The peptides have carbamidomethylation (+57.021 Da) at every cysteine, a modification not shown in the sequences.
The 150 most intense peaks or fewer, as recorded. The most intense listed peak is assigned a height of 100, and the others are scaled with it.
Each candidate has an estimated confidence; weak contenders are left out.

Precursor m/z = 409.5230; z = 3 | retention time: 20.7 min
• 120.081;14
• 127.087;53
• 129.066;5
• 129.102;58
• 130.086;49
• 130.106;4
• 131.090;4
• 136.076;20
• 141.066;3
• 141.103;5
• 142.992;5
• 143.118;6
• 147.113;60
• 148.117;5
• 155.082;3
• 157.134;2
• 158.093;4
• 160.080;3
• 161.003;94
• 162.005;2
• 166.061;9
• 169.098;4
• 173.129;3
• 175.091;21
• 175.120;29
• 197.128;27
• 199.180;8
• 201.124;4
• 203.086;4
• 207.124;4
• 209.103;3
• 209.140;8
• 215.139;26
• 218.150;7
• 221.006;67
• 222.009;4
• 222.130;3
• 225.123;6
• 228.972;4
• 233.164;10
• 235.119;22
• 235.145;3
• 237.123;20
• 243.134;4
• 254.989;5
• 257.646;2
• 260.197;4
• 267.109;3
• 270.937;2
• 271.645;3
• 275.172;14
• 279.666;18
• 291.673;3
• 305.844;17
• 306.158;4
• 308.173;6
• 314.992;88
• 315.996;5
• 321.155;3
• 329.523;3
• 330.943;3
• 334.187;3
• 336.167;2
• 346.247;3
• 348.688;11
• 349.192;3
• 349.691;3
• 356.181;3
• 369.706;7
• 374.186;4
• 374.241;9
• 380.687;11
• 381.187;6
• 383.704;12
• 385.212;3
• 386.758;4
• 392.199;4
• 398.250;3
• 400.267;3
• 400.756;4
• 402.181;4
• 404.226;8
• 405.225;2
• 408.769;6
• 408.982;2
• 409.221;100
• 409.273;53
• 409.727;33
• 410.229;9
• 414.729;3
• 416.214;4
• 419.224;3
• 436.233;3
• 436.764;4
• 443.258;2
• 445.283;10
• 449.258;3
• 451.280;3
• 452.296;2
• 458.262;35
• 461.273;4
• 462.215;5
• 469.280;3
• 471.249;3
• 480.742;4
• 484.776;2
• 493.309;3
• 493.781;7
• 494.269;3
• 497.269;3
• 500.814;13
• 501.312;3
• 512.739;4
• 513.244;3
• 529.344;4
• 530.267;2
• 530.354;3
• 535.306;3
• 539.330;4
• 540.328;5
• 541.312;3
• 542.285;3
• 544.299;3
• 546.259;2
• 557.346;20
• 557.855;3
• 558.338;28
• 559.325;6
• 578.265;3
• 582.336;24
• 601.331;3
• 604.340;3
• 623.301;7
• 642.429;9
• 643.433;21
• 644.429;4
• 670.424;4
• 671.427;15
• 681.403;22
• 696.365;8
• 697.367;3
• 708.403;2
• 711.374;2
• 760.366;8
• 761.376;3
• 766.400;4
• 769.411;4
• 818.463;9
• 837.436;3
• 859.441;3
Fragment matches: {"147.113": "y1+ +K", "260.197": "y2+ +I", "494.269": "y4+ +M[Oxidation]S", "623.301": "y5+ +E", "760.366": "y6+ +H", "380.687": "y6++", "462.215": "y7++ +Y", "512.739": "y8++ +T", "578.265": "y9++ +M", "203.086": "b2+ +AM", "129.102": "y1-H2O+", "130.086": "y1-NH3+", "696.365": "y6-CH4SO+", "348.688": "y6-CH4SO++", "480.742": "y8-CH4SO++", "175.091": "a2+", "136.076": "Y immonium", "130.106": "y1-H2O+ iso1", "131.090": "y1-NH3+ iso1", "148.117": "y1+ iso1", "349.192": "y6-CH4SO++ iso1", "381.187": "y6++ iso1", "513.244": "y8++ iso1", "697.367": "y6-CH4SO+ iso1"}
Peptide: AMTYHEM[Oxidation]SIK
Assignment confidence: secure
Share of listed intensity explained: 19%; Bond coverage: 8 of 9; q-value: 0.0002; Neutral mass: 1225.547 Da; Order not shown by the fragments: M7-S8

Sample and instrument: Recorded for this sample: organism: Metallosphaera javensis; material: whole cells; treatment: none (host monoculture). The protein sample was treated with trypsin for digestion. MS instrument: Orbitrap Exploris 480 | fragmentation: HCD.